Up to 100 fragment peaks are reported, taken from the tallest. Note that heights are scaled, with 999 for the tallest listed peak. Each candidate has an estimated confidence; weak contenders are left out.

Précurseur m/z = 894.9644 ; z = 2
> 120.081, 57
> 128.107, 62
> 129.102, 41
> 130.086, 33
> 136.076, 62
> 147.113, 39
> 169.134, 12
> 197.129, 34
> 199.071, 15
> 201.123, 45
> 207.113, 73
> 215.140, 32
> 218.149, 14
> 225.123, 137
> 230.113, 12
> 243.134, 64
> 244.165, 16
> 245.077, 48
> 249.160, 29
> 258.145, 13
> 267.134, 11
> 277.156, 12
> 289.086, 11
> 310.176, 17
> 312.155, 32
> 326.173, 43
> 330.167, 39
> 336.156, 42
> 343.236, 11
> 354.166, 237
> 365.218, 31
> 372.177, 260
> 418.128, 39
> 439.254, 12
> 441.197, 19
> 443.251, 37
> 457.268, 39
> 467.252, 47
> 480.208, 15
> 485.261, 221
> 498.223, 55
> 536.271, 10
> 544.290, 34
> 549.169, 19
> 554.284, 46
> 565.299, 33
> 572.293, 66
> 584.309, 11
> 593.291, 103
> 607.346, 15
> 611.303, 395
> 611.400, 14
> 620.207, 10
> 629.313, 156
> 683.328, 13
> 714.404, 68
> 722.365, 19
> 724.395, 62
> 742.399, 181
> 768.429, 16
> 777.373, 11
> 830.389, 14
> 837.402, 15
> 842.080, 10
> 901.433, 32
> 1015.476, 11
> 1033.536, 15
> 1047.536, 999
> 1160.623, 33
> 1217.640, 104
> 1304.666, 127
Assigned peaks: y1 147.113 | y2 218.149 | y3 365.218 | y5 607.346 | y6 722.365 | y7 837.402 | y9 1047.536 | y10 1160.623 | y11 1217.640 | y12 1304.666 | b2 243.134 | b3 372.177 | b4 485.261 | b5 572.293 | b6 629.313 | b7 742.399 | y1-18 129.102 | y1-17 130.086 | y2-17 201.123 | b2-18 225.123 | b3-18 354.166 | b4-18 467.252 | b5-18 554.284 | b6-18 611.303 | a1 128.107 | a2 215.140 | a4 457.268 | a7 714.404 | int. ISG 258.145 | int. SEI-18 312.155 | int. PLD 326.173 | int. SEI 330.167 | int. IPLD 439.254 | int. PLDD 441.197 | int. PLDDIE 683.328 | immonium F 120.081
Top hit: (ac)-LSEISGIPLDDIEFAK
Match confidence: 99%
Elemental formula: C81H129N17O28
Source protein: Ubiquitin carboxyl-terminal hydrolase 47 (USP47, Q96K76)
Location: 1259-1274
Stretches of unproven order: L1-S2, P8-L9, I12-E13

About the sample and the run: Source organism: Homo sapiens. Proteins were proteolysed with trypsin. Fragmentation technique: HCD.